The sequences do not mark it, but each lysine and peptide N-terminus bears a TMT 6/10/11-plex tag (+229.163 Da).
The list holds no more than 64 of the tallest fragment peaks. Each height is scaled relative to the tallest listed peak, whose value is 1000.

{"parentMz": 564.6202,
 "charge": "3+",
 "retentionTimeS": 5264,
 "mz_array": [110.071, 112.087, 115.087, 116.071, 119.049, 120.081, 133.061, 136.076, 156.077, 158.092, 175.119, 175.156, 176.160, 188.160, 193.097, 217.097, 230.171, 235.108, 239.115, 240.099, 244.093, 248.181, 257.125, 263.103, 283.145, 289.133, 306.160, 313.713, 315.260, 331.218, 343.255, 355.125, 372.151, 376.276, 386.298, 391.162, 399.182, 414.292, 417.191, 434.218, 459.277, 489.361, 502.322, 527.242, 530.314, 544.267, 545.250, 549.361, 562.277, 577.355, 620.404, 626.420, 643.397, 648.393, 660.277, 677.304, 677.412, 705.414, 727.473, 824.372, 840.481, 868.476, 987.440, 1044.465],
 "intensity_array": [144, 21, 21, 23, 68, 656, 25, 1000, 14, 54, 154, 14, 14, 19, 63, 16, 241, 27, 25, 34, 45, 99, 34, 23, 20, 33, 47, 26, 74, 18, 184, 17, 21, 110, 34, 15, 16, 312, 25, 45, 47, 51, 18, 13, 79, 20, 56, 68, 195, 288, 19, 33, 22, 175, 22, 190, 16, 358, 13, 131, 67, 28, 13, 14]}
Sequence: IAYAGYFDQQMR - 99%
Modifications: only the fixed ones | Chemical formula: C74[13C]4H115N18[15N]O21S | Monoisotopic mass: 1690.8340 Da | From protein: Cytoplasmic dynein 1 heavy chain 1 (DYNC1H1, Q14204) | Residues: 3514-3525 | Species: Homo sapiens | Peptide ends: one end was not made by the enzyme | Order not shown by the fragments: none
Fragment assignments:
y1 175.119
y2 306.160
y3 434.218
y4 562.277
y5 677.304
y6 824.372
y7 987.440
y8 1044.465
b1 343.255
b2 414.292
b3 577.355
b4 648.393
b5 705.414
b6 868.476
y1-NH3 158.092
y2-NH3 289.133
y3-NH3 417.191
y4-H2O 544.267
y4-NH3 545.250
y5-NH3 660.277
a1 315.260
a2 386.298
a3 549.361
a6 840.481
internal-AY 235.108
internal-DQ 244.093
internal-QQ 257.125
internal-FD 263.103
internal-DQQ 372.151
internal-FDQ 391.162
immonium R-NH3 112.087
immonium F 120.081
immonium Y 136.076
whole tag 230.171

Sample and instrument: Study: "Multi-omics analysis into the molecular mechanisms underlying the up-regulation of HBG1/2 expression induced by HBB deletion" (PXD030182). Species: Homo sapiens. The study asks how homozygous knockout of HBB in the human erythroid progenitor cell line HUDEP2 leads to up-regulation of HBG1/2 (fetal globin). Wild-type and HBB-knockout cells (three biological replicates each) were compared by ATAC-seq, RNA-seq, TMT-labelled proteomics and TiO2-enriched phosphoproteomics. Conditions of this sample: strain: HUDEP2; material: cells; mixed conditions: wild type and HBB knockout. Digest: trypsin. Run on LTQ Orbitrap, fragmented with HCD.